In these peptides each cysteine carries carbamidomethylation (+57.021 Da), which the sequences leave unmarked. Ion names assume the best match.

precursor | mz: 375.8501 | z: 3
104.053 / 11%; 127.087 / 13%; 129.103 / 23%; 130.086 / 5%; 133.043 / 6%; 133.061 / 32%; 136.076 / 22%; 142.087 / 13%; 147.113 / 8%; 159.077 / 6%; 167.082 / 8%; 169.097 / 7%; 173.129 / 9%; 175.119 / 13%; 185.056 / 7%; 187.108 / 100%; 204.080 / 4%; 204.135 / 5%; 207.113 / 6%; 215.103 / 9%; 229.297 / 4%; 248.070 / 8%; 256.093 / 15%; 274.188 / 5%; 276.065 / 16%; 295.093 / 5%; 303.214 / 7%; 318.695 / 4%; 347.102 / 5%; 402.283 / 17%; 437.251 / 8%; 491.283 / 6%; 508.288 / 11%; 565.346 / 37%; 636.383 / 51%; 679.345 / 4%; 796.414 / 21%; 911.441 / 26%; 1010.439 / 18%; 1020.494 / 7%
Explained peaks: 147.113 y1 | 303.214 y2 | 402.283 y3 | 565.346 y4 | 636.383 y5 | 318.695 y5++ | 796.414 y6 | 911.441 y7 | 215.103 b2 | 129.103 y1-H2O | 130.086 y1-NH3 | 187.108 a2 | 248.070 int DC-CO | 276.065 int DC | 347.102 int DCA | 133.043 C(cam) immonium | 136.076 Y immonium
Ranked matches:
* DVDCAYVRK | 99%
Modified residues: only the fixed ones
Formula: C47H76N14O16S
Precursor mass error: +0.0 ppm
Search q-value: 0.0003
Observed mass: 1124.528 Da

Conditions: The sample derives from Mus musculus. Proteolysis: trypsin. MS/MS acquired on Q Exactive HF. Processing: isotope clusters collapsed and converted to charge 1; other peaks left as measured.